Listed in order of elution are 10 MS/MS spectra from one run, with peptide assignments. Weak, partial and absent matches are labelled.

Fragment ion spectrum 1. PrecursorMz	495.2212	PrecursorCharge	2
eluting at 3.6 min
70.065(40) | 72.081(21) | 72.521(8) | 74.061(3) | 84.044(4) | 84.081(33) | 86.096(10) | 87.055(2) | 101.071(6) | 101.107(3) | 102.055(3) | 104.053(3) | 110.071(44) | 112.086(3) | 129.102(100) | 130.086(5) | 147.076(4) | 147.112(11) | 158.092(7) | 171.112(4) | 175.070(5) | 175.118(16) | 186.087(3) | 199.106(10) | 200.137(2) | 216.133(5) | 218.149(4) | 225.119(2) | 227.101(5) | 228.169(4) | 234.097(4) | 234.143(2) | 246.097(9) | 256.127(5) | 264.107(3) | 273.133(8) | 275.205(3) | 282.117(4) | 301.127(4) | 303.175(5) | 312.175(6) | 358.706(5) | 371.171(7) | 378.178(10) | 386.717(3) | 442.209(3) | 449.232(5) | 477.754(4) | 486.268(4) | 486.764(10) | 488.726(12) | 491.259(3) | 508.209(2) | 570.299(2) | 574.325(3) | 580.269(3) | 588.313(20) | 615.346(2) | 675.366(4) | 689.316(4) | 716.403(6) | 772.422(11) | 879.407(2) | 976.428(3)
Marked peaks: none made
Possible sequences: no confident match
Observed mass: 988.428 Da

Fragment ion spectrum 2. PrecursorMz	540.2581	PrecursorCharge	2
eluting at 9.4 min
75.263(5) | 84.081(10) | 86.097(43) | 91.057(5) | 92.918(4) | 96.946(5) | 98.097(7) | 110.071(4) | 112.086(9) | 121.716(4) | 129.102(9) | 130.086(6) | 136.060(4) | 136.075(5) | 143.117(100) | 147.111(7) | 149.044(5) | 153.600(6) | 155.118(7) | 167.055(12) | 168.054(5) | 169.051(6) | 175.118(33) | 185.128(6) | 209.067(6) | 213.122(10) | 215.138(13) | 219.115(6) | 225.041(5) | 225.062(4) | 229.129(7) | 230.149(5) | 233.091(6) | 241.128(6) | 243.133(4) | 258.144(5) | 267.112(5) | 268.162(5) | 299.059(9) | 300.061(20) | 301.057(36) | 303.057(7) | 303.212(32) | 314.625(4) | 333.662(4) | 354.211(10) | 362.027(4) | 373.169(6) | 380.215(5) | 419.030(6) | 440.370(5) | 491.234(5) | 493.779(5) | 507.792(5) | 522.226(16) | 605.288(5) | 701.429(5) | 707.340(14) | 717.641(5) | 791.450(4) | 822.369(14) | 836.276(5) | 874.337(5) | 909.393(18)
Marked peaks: none made
Possible sequences: unidentified
Observed mass: 1078.502 Da

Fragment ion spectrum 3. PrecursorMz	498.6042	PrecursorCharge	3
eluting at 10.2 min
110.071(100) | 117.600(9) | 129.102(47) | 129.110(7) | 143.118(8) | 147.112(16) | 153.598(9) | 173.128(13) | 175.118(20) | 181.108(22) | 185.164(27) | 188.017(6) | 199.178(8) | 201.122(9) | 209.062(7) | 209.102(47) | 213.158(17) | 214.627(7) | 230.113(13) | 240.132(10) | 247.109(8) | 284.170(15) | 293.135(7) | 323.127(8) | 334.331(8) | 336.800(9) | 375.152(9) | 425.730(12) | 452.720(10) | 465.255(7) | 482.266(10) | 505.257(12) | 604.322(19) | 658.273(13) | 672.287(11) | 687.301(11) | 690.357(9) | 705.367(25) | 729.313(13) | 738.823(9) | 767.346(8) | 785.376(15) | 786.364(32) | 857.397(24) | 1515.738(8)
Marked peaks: 147.11 y1 | 505.26 y4 | 604.32 y5 | 705.37 y6 | 465.26 b5 | 690.36 b8 | 129.10 y1-H2O | 240.13 b3-NH3 | 110.07 immonium H
Possible sequences:
#1 AKGHAPGAVTVTQEK - 90%
Elemental formula: C64H108N20O21
Mass error: -6.0 ppm
Matched intensity: 34%
Observed mass: 1492.791 Da

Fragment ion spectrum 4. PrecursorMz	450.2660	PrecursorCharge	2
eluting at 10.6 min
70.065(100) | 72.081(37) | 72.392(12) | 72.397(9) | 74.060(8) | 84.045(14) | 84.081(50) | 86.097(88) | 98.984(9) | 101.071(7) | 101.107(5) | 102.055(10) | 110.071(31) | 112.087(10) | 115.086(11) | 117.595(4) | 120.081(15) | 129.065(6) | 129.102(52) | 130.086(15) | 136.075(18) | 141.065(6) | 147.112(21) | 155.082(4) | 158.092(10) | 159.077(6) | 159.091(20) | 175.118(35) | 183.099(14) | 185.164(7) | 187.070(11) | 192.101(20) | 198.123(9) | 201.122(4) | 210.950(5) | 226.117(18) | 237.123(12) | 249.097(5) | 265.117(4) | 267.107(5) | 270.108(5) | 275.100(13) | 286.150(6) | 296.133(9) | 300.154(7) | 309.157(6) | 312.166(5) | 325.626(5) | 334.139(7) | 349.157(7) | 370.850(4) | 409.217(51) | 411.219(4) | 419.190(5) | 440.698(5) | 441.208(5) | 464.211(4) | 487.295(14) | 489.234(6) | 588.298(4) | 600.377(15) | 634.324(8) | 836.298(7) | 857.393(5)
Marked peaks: 175.12 y1 | 487.30 y4 | 600.38 y5 | 187.07 b2 | 300.15 b3 | 158.09 y1-NH3 | 286.15 y2-NH3 | 102.06 a1 | 159.08 a2 | 84.05 immonium E-H2O | 86.10 immonium L/I | 101.07 immonium Q | 112.09 immonium R-NH3
Possible sequences:
#1 EGLIALQR - 55%
Observed mass: 898.517 Da

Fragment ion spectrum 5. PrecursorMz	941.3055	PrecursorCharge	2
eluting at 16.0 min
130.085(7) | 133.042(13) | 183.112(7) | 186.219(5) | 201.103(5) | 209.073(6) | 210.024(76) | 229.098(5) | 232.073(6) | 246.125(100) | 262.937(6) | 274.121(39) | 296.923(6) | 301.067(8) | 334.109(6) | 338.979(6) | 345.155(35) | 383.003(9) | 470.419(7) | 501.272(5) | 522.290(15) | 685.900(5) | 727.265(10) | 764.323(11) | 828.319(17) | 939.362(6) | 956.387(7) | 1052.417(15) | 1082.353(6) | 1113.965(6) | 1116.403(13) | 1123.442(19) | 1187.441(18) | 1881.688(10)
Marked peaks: none made
Possible sequences: unknown
Observed mass: 1880.596 Da

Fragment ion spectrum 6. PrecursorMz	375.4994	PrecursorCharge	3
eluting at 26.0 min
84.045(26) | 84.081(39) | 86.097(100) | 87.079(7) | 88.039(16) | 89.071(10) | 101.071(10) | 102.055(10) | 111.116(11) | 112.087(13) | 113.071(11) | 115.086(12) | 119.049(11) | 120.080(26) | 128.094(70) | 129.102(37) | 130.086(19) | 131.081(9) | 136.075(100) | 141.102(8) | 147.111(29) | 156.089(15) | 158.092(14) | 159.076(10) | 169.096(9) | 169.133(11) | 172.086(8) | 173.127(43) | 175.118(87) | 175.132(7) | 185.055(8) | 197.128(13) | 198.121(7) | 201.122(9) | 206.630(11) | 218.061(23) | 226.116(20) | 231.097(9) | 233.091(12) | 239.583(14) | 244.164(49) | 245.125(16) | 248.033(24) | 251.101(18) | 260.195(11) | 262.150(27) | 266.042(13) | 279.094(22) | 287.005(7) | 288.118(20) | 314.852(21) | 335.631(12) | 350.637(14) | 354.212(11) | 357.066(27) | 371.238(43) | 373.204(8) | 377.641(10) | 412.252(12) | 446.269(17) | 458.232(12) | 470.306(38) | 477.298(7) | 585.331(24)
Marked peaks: none made
Possible sequences: no confident match
Observed mass: 1123.476 Da

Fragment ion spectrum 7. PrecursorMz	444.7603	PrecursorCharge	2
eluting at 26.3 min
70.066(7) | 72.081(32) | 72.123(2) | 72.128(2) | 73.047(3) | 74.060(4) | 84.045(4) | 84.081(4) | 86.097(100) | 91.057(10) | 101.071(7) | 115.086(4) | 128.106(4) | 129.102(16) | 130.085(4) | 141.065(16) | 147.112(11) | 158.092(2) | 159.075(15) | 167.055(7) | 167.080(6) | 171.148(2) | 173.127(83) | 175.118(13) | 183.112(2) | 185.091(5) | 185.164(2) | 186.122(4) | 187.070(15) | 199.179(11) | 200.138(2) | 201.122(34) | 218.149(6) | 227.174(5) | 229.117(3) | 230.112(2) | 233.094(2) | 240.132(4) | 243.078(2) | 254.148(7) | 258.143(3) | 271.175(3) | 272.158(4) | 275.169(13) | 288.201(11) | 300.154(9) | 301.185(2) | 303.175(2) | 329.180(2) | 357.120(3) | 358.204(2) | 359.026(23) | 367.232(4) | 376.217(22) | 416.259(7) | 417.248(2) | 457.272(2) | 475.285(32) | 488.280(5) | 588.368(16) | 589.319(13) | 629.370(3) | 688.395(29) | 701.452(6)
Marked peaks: 147.11 y1 | 218.15 y2 | 275.17 y3 | 376.22 y4 | 475.29 y5 | 588.37 y6 | 701.45 y7 | 187.07 b2 | 300.15 b3 | 129.10 y1-H2O | 130.09 y1-NH3 | 200.14 y2-H2O | 201.12 y2-NH3 | 258.14 y3-NH3 | 358.20 y4-H2O | 457.27 y5-H2O | 159.08 a2 | 272.16 a3 | 199.18 int(LI-CO) | 227.17 int(LI) | 229.12 int(DL) | 230.11 int(TGA) | 329.18 int(VTGA) | 72.08 immonium V | 74.06 immonium T | 84.08 immonium K-NH3 | 86.10 immonium L/I
Possible sequences:
#1 ADLIVTGAK picked at isotope +1 - 90%
Elemental formula: C39H70N10O13
Matched intensity: 55%
Observed mass: 887.506 Da (M+1 peak)

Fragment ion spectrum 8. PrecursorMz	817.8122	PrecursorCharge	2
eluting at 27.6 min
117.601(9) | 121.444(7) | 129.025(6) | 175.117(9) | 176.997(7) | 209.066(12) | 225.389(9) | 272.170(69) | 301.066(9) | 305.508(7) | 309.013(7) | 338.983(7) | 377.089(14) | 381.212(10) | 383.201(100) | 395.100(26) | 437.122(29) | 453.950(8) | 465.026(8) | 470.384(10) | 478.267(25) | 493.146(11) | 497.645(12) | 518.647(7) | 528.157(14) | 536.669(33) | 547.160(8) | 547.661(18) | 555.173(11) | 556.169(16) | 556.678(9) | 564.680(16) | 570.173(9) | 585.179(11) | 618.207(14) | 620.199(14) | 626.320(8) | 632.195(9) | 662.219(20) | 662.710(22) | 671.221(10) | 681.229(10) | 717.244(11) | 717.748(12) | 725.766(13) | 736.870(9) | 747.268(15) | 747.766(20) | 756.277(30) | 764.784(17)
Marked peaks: none made
Possible sequences: unassigned
Observed mass: 1633.610 Da

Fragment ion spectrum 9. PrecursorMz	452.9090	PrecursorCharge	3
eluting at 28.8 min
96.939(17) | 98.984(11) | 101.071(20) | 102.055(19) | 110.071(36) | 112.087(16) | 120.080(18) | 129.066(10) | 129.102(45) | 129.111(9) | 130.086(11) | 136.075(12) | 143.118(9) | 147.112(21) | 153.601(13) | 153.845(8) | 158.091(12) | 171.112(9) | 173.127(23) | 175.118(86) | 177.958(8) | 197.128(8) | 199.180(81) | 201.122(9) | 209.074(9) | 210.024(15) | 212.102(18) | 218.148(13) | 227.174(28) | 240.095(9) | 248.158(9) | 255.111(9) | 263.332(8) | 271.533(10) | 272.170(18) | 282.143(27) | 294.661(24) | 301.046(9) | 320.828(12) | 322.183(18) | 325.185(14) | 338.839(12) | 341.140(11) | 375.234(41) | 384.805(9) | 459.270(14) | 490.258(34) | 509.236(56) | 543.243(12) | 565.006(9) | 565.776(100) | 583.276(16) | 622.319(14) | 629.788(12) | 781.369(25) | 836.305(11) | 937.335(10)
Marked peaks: 175.12 y1 | 459.27 y4 | 294.66 y5^2 | 509.24 y9^2 | 565.78 y10^2 | 622.32 y11^2 | 227.17 b2 | 158.09 y1-NH3 | 199.18 a2 | 101.07 immonium Q | 102.06 immonium E | 112.09 immonium R-NH3 | 129.11 immonium R
Possible sequences:
#1 LLLGEQDEAGRR - 90%
Elemental formula: C56H97N19O20
Mass error: -7.8 ppm
Matched intensity: 42%
Observed mass: 1355.705 Da

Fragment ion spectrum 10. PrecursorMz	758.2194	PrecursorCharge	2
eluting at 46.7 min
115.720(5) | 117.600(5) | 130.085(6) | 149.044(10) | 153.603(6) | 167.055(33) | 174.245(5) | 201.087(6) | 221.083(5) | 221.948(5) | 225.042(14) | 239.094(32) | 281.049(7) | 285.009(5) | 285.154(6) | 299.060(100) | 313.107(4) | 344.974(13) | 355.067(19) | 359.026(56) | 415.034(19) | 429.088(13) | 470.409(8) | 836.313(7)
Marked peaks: none made
Possible sequences: unidentified
Observed mass: 1514.424 Da

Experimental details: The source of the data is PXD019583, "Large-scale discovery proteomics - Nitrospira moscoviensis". Sample: Nitrospira moscoviensis. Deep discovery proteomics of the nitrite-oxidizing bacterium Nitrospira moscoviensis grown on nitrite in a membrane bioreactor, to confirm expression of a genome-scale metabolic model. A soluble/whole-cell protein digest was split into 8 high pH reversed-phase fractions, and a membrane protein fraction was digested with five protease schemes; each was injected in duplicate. Sample details: run type: fraction series; strain: M-1; genome: NZ_CP011801.1; material: cells; medium: NOB mineral salts medium with nitrite; setting: membrane bioreactor, steady state; extract: soluble protein fraction, high pH reversed-phase fractionated; fraction: high pH fraction 2. The protein sample was treated with trypsin for digestion. The instrument was Q Exactive.